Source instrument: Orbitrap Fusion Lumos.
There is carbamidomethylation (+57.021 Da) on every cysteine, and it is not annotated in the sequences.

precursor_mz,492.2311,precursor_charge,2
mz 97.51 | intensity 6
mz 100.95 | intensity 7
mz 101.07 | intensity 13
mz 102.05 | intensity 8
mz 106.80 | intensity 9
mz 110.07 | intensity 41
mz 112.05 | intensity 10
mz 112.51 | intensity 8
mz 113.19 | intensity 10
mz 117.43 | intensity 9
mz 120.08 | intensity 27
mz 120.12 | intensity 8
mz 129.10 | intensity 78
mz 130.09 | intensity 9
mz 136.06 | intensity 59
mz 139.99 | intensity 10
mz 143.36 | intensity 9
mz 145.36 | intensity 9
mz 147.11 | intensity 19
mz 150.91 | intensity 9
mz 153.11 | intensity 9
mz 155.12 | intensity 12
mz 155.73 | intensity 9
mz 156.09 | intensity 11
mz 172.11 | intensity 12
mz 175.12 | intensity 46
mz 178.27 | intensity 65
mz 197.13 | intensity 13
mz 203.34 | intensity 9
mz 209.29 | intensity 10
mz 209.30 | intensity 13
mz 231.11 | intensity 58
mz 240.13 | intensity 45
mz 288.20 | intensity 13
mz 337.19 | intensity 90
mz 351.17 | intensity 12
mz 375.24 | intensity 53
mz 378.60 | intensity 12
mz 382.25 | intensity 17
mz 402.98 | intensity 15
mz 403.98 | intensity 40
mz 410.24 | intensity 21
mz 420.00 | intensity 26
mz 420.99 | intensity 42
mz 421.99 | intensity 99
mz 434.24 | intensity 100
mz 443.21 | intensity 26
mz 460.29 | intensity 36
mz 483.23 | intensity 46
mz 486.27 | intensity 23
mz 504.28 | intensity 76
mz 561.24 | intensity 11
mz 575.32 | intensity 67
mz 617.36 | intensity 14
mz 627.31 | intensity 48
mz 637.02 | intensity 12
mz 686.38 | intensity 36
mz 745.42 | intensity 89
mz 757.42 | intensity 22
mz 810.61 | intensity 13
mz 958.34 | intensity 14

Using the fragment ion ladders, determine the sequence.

The precursor's neutral mass is 982.448 Da, given m/z 492.2311 and charge 2+.

For the y series, read from the C-terminus and start from water plus a proton (19.018):
y1 175.12: +156.10 = R
y2 288.20: +113.08 = L/I
y3 375.24: +87.04 = S
y4 504.28: +129.04 = E
y5 617.36: +113.08 = L/I
Interval from the last y ion to the full peptide (MH+): 366.09 = an unread stretch

These steps get as far as <366.09>LESLR, leaving the gaps open. L is written for L/I.

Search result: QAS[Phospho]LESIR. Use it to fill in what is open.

- QAS[Phospho]: calculated 366.094, observed 366.09
The peptide's calculated mass is 982.448 Da.

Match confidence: 99%
Ions assigned: [(101.07, "a1"), (102.05, "E immonium"), (172.11, "a2"), (175.12, "y1"), (288.20, "y2"), (375.24, "y3"), (483.23, "prec-H2O²⁺"), (486.27, "y4-H2O"), (504.28, "y4"), (617.36, "y5"), (686.38, "y6-H3PO4"), (757.42, "y7-H3PO4")]